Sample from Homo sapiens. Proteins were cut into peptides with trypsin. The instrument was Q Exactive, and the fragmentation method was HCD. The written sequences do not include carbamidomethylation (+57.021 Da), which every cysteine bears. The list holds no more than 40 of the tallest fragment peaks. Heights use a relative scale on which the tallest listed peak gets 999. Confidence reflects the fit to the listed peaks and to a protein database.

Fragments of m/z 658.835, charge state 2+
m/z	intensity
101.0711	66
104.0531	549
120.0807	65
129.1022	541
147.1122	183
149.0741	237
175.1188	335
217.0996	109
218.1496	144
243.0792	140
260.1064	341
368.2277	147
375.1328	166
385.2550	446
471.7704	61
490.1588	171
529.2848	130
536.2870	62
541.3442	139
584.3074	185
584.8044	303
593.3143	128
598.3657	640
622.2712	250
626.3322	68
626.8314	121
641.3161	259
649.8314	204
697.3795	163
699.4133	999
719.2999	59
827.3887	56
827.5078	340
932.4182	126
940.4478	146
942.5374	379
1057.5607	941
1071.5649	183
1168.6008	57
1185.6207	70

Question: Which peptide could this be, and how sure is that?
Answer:
1. MQDDKTGGVPIR (0.99)

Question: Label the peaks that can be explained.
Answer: Q immonium = 101.0711; M immonium = 104.0531; y1 = 175.1188; b2-NH3 = 243.0792; b2 = 260.1064; y3-NH3 = 368.2277; b3 = 375.1328; y3 = 385.2550; y9++ = 471.7704; b4 = 490.1588; y10++ = 529.2848; y5 = 541.3442; y11-H2O++ = 584.3074; y11-NH3++ = 584.8044; y11++ = 593.3143; y6 = 598.3657; precursor-H2O++ = 649.8314; y7 = 699.4133; b6 = 719.2999; y8 = 827.5078; b9 = 932.4182; y9 = 942.5374; y10 = 1057.5607; y11-NH3 = 1168.6008; y11 = 1185.6207